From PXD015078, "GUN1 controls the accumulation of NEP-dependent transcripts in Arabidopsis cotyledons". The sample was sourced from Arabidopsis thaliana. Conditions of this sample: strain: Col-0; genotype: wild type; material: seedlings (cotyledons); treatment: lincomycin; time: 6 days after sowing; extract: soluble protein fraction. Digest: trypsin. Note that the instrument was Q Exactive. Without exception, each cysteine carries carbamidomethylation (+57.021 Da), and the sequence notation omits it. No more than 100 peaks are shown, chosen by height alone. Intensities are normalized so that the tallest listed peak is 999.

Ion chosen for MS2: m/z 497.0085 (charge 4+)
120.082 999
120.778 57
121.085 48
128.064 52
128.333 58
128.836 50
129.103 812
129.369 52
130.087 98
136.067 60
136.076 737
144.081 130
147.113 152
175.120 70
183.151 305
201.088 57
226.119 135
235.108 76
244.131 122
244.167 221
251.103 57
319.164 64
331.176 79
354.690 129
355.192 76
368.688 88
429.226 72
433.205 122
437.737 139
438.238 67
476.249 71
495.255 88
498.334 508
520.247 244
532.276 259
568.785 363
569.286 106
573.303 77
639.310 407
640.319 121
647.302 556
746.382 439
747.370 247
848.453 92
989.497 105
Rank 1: FKAEYPIFDKVDVNGDK - 99%
Precursor mass error: +5.4 ppm
Intensity explained: 69%
Backbone bonds with an ion: 12 of 16
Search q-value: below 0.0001
Measured neutral mass: 1984.005 Da
Stretches of unproven order: F1-E4, G15-D16
Peak identities: Imm-F (120.082), Imm-F M+1 (121.085), y1-H2O (129.103), y1-NH3 (130.087), Imm-Y (136.076), y1 (147.113), internal AE (201.088), y2-H2O (244.131), y3 (319.164), b6++ (368.688), y8-NH3++ (429.226), y4 (433.205), y8++ (437.737), y8++ M+1 (438.238), b4 (476.249), y9++ (495.255), y5 (532.276), y10++ (568.785), y10++ M+1 (569.286), b5 (639.310), b5 M+1 (640.319), y6 (647.302), y7 (746.382), y9 (989.497)